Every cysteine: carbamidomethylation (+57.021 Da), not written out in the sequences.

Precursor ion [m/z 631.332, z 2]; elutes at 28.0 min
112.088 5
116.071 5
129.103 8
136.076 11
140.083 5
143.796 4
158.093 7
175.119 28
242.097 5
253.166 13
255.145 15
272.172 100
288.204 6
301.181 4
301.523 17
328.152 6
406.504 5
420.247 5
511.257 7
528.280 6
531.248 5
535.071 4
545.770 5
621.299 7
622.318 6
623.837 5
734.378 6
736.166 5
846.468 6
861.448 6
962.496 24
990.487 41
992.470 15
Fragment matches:
- 112.088: immonium R-NH3
- 136.076: immonium Y
- 158.093: y1-NH3+
- 175.119: y1+
- 253.166: b2-NH3+
- 255.145: y2-NH3+
- 272.172: y2+
- 511.257: b4-NH3+
- 528.280: b4+
- 621.299: y5+
- 734.378: y6+
- 861.448: b7+
- 962.496: a8+
- 990.487: b8+
- 992.470: y8+
Rank 1: IREELGYEPR [confident]
Mods: none
Monoisotopic mass: 1260.6463 Da
Explained intensity: 73%
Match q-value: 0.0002
Protein: dTDP-glucose 4,6-dehydratase (rfbB, A0ABY6I541)
Position in protein: 289-298
Organism: Streptomyces peucetius
Observed mass: 1260.649 Da
Order taken from the database: I1-R2, G6-Y7

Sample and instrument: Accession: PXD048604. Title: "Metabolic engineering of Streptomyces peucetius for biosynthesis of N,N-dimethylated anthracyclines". The sample is from Streptomyces peucetius subsp. caesius. Enzyme: trypsin. The mass spectrometer used was Q Exactive HF, with HCD as the fragmentation method.